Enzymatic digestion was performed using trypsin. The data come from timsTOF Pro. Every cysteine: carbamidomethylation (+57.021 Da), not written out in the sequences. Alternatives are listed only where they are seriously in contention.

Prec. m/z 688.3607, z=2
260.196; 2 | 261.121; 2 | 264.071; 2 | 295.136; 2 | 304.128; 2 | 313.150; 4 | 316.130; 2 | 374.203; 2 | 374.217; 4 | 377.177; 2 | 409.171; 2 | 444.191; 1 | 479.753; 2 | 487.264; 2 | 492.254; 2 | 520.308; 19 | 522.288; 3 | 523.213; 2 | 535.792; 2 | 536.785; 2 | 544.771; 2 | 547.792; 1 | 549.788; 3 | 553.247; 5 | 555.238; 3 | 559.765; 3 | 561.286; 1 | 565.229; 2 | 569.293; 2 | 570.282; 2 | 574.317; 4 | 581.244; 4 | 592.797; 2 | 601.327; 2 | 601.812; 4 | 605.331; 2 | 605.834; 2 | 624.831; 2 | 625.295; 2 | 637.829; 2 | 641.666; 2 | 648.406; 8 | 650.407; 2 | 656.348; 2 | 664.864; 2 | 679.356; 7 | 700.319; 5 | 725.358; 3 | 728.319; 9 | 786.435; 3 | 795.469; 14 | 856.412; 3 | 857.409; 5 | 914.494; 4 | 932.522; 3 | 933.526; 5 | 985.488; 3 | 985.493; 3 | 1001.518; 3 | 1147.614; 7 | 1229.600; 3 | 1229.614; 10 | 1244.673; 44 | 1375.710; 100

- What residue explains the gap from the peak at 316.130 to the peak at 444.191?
  Peak-to-peak difference 128.061; matches glutamine (Q), residue mass 128.059.

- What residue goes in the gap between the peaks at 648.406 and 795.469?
  Measured gap 147.063 versus residue mass 147.068: a match to phenylalanine (F).

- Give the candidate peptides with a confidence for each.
  MPSQHFKPYLK (confidence 99%)

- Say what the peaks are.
  260.196 y2+ | 295.136 int PSQ-H2O | 313.150 int PSQ | 316.130 b3+ | 374.203 int PYL | 444.191 b4+ | 520.308 y4+ | 522.288 y8-NH3++ | 574.317 y9++ | 581.244 b5+ | 648.406 y5+ | 679.356 parent-H2O++ | 700.319 a6+ | 728.319 b6+ | 795.469 y6+ | 856.412 b7+ | 932.522 y7+ | 1147.614 y9+ | 1229.614 b10+ | 1244.673 y10+ | 1375.710 parent+

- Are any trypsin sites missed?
  It has none.